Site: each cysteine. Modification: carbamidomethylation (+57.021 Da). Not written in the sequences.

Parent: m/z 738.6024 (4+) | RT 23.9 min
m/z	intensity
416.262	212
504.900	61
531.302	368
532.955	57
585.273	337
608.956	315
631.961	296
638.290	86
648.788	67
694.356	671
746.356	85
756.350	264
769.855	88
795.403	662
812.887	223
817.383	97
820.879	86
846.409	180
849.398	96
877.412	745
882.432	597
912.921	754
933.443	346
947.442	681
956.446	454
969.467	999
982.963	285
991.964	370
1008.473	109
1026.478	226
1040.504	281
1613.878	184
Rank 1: SKGGEWTAKQHEGDLEASASSTYDLQR - fairly high, 90%
Formula: C124H191N37O47
Theoretical neutral mass: 2950.3693 Da
Matched intensity: 81%
Bonds covered: 12 of 26
Neutral mass: 2950.380 Da
Order not fixed by the main ion series: S1-T7, K9-D14, Y23-D24, L25-R27
Assignments: 416.262 is y3, 694.356 is y5, 795.403 is y6, 882.432 is y7, 969.467 is y8, 1040.504 is y9, 746.356 is b7, 817.383 is b8, 756.350 is b14^2+, 812.887 is b15^2+, 877.412 is b16^2+, 585.273 is b16^3+, 912.921 is b17^2+, 608.956 is b17^3+, 956.446 is b18^2+, 991.964 is b19^2+, 769.855 is y14-NH3^2+, 947.442 is b18-H2O^2+, 982.963 is b19-H2O^2+, 1026.478 is b20-H2O^2+

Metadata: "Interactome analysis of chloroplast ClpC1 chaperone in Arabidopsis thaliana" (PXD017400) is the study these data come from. The origin of the sample is Arabidopsis thaliana. Sample conditions: material: rosette leaf, StrepTactin affinity eluate. The proteins were cleaved with trypsin. Acquisition instrument: Q Exactive.